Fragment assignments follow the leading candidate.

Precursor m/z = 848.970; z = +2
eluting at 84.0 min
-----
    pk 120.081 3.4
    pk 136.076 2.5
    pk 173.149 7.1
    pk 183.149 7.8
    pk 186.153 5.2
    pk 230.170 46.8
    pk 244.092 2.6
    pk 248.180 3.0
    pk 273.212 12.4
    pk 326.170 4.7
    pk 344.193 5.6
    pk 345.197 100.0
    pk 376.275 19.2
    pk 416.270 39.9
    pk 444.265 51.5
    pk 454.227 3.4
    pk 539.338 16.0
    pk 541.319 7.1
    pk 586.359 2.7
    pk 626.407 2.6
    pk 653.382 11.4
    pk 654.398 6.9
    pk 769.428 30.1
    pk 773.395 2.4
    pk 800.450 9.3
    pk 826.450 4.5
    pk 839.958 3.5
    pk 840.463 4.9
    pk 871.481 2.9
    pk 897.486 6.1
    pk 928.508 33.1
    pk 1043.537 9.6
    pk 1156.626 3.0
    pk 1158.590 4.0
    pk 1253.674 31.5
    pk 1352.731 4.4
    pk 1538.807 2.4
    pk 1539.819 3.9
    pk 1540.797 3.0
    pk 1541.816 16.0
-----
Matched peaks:
376.275,y1
539.338,y2
653.382,y3
800.450,y4
871.481,y5
928.508,y6
1043.537,y7
1156.626,y8
1253.674,y9
1352.731,y10
345.197,b1
444.265,b2
541.319,b3
654.398,b4
769.428,b5
826.450,b6
897.486,b7
1158.590,b9
416.270,a2
626.407,a4
839.958,p-H2O 2+
840.463,p-NH3 2+
244.092,DGA internal
326.170,PID internal
454.227,PIDGA internal
120.081,F immonium
136.076,Y immonium
230.170,tag ion
First choice: (tmt)-DVPIDGAFNYK(tmt), probability 0.99
Formula: C73[13C]8H123N15[15N]2O22; Monoisotopic mass: 1695.9238 Da; Share of listed intensity explained: 87%; From protein: Prolactin-inducible protein homolog (PIP, F6V6R7); Location: 75-85; Species: Equus caballus; Measured neutral mass: 1695.925 Da

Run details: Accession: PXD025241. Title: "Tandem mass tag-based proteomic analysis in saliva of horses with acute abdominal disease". Sample from Equus caballus. Recorded for this sample: material: saliva; mixed conditions: acute abdominal disease and healthy horses with pooled internal standard. enzyme=trypsin. Spectrometer: Q Exactive Plus.